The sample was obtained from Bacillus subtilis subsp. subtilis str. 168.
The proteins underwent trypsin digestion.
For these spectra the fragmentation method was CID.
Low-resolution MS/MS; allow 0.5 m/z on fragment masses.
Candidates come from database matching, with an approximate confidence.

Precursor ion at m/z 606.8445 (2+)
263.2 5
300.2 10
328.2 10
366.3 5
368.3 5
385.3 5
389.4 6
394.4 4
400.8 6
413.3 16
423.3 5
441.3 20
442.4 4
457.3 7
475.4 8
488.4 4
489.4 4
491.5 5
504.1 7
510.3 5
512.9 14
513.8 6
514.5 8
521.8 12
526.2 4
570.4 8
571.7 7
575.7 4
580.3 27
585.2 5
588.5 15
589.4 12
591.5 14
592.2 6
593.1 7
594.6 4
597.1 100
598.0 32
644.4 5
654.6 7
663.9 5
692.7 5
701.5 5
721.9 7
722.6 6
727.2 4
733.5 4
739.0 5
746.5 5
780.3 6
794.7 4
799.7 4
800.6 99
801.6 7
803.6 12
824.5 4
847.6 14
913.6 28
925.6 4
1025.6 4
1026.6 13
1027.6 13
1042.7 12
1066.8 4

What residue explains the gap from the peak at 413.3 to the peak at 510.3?
The spacing comes out at 97.0. That corresponds to proline (P), residue mass 97.1.

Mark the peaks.
m/z 300.2: b3
m/z 385.3: a4
m/z 389.4: y3
m/z 400.8: y7^2
m/z 413.3: b4
m/z 457.3: y8^2
m/z 488.4: y4
m/z 510.3: b5
m/z 512.9: y9-H2O^2
m/z 521.8: y9^2
m/z 589.4: y5
m/z 800.6: y7
m/z 801.6: y7 isotope
m/z 824.5: b8
m/z 913.6: y8
m/z 925.6: a9
m/z 1025.6: y9-NH3
m/z 1042.7: y9
m/z 1066.8: b10

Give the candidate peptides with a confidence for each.
GIELPNTVELK (secure)

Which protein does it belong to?
Elongation factor P (efp, P49778), residues 122 to 132.

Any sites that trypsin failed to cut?
The peptide contains none.